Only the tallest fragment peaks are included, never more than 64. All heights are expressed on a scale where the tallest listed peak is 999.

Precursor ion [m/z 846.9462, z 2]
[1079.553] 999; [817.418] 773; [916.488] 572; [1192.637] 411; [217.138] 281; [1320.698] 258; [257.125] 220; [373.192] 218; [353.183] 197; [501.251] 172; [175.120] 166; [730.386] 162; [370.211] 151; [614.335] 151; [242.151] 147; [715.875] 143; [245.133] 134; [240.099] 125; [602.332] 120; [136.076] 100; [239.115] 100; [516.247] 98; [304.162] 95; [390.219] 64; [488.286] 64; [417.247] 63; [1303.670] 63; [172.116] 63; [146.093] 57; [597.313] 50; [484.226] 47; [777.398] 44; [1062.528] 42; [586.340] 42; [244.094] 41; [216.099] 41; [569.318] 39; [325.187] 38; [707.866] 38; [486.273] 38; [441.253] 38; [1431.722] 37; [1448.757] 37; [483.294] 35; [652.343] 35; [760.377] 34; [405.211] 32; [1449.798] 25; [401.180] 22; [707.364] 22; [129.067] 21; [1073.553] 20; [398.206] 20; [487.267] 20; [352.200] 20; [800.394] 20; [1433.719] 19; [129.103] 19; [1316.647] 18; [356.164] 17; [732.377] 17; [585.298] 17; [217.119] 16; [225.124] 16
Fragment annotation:
175.120: y1
304.162: y2
417.247: y3
488.286: y4
602.332: y5
730.386: y6
817.418: y7
916.488: y8
1079.553: y9
1192.637: y10
1320.698: y11
1448.757: y12
245.133: b2
373.192: b3
501.251: b4
614.335: b5
777.398: b6
585.298: y5-NH3
800.394: y7-NH3
1062.528: y9-NH3
1303.670: y11-NH3
652.343: y11-NH3++
1431.722: y12-NH3
715.875: y12-H2O++
356.164: b3-NH3
484.226: b4-NH3
597.313: b5-NH3
760.377: b6-NH3
1073.553: b9-H2O
217.138: a2
586.340: a5
216.099: int(SQ)
242.151: int(LQ)
257.125: int(QQ)
370.211: int(LQQ)
401.180: int(SQNA)
483.294: int(LQQL)
136.076: imm. Y
Best candidate: MLQQLYVSQNAIER, probability 0.99
Modified residues: none; Monoisotopic mass: 1691.8665 Da; Explained intensity: 83%; Protein: Leucine-rich repeats and immunoglobulin-like domains protein 2 (LRIG2, O94898); Location: 288-301; Taxon: Homo sapiens; Measured neutral mass: 1691.878 Da; Order not shown by the fragments: M1-L2

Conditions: The sample material stems from Homo sapiens. For digestion, trypsin was used. Fragmented by HCD.